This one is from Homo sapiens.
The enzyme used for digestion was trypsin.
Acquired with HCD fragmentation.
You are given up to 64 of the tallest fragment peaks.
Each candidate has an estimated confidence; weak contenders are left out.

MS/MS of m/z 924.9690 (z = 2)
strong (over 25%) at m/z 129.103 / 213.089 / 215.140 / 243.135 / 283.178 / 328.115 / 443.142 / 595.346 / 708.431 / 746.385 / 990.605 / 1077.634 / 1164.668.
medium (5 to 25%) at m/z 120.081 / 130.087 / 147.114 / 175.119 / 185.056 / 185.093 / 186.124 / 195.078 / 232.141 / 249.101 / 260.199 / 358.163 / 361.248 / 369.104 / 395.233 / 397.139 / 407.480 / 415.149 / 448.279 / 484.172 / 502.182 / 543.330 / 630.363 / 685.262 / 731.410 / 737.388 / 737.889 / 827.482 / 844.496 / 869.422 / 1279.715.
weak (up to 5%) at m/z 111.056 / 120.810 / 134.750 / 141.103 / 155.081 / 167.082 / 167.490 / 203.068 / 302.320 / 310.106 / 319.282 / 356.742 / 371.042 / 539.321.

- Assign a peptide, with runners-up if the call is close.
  {"LEDPDDSSPGKIFSTLK": 0.99}

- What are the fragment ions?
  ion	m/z
imm(F)	120.081
y1-H2O	129.103
y1-NH3	130.087
y1	147.114
PG internal	155.081
SP-H2O internal	167.082
DS-H2O internal	185.056
SP internal	185.093
GK internal	186.124
DS internal	203.068
DP internal	213.089
a2	215.140
b2	243.135
y2	260.199
PGK internal	283.178
DPD internal	328.115
b3	358.163
y3	361.248
PDDS internal	415.149
DPDD internal	443.142
y4	448.279
PDDSS internal	502.182
y10++	539.321
PGKIF internal	543.330
y5	595.346
PGKIFS internal	630.363
y6	708.431
y14-H2O++	737.388
y14-H2O++ 13C	737.889
y14++	746.385
y9	990.605
y10	1077.634
y11	1164.668

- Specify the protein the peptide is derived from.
  Raftlin-2 (RFTN2, Q52LD8), residues 8 to 24.

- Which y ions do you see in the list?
  y1, y2, y3, y4, y5, y6, y9, y10, y11 and y14.

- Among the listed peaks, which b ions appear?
  b2 and b3.